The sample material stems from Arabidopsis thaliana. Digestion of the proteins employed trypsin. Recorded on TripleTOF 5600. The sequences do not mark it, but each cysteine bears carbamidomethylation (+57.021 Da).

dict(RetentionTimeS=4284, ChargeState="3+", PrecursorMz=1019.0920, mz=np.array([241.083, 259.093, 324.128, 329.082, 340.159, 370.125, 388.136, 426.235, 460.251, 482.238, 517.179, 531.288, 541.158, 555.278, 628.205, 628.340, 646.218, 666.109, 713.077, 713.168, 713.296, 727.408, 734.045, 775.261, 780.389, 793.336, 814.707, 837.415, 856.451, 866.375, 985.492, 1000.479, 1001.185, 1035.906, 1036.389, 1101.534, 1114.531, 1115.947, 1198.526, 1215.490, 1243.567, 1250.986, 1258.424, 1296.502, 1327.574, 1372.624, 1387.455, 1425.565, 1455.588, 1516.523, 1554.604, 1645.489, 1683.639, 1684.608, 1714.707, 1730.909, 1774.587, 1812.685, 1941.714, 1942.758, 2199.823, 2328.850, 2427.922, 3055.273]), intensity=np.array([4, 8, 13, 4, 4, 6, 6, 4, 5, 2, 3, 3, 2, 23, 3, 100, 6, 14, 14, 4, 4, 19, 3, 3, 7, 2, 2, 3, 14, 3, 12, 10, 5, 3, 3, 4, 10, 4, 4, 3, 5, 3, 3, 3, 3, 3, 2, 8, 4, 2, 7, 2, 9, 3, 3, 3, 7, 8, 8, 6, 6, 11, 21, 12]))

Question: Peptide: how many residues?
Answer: Residues: 27.

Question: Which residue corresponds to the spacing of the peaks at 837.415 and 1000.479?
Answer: A residue mass of 163.063, that of tyrosine (Y), matches the observed gap of 163.064.

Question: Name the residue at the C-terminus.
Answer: Lysine (K)

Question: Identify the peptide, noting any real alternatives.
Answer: TPNIEPQGYS[Phospho]EEEEEEEEEVPAGNAAK
Certainty: very likely
Alternative assignments: none

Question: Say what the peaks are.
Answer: y(5)+ at 460.251; y(6)+ at 531.288; y(7)+ at 628.340; y(8)+ at 727.408; y(9)+ at 856.451; y(10)+ at 985.492; y(11)+ at 1114.531; y(12)+ at 1243.567; y(13)+ at 1372.624; y(22)++ at 1250.986; b(4)+ at 426.235; b(5)+ at 555.278; b(7)+ at 780.389; b(8)+ at 837.415; b(9)+ at 1000.479; b(11)+ at 1296.502; b(12)+ at 1425.565; b(13)+ at 1554.604; b(14)+ at 1683.639; b(15)+ at 1812.685; b(16)+ at 1941.714; b(18)+ at 2199.823; b(19)+ at 2328.850; b(20)+ at 2427.922; b(11)-H3PO4+ at 1198.526; b(12)-H3PO4+ at 1327.574; b(15)-H3PO4+ at 1714.707; parent+ at 3055.273; int(EE-H2O) at 241.083; int(EE) at 259.093; int(PAGN) at 340.159; int(EEE-H2O) at 370.125; int(EEE) at 388.136; int(PAGNAA) at 482.238; int(EEEE) at 517.179